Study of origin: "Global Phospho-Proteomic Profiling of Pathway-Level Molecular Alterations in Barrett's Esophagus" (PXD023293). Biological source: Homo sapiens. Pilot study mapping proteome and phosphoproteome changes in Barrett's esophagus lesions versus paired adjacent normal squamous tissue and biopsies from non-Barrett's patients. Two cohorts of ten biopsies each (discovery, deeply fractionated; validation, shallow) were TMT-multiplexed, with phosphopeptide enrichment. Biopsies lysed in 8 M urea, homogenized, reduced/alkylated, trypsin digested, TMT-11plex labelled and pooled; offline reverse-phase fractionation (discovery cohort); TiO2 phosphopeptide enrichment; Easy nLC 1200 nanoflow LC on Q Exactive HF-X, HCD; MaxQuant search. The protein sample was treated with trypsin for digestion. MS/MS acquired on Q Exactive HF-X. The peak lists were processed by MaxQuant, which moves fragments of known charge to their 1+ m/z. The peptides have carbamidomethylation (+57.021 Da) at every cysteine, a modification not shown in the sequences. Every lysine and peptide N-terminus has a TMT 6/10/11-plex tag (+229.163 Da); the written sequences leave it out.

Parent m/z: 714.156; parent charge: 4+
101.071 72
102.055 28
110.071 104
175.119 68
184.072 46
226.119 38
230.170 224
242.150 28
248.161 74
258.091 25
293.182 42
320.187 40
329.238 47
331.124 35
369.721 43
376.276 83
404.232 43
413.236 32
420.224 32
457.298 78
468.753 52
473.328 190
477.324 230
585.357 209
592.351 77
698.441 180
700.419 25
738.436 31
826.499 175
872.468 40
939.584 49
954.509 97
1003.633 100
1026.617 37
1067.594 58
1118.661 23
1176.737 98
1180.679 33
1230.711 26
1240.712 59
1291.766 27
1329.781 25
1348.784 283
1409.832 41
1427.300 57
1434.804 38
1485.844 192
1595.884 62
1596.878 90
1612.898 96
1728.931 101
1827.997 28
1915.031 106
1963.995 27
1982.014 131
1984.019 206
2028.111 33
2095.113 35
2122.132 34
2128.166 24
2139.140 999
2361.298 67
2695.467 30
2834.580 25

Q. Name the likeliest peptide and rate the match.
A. VQQLQISVDQHGDNLKN[Deamidated]TK (confidence 0.98)

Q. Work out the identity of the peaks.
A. [(2139.140, "y15-NH3"), (1348.784, "y8"), (477.324, "y2"), (230.170, "cleaved tag"), (585.357, "b3"), (1485.844, "y9"), (698.441, "b4"), (826.499, "b5"), (1915.031, "y13"), (110.071, "imm(H)"), (1728.931, "y11"), (1176.737, "y6"), (1596.878, "y10-NH3"), (376.276, "y1"), (457.298, "b2"), (592.351, "y3"), (101.071, "imm(Q)"), (1595.884, "y10-H2O"), (1240.712, "b9"), (1427.300, "parent 2+"), (939.584, "b6"), (329.238, "b1"), (1026.617, "b7"), (2028.111, "y14"), (242.150, "internal-QL"), (1827.997, "y12"), (1291.766, "y7"), (700.419, "internal-DNLK")]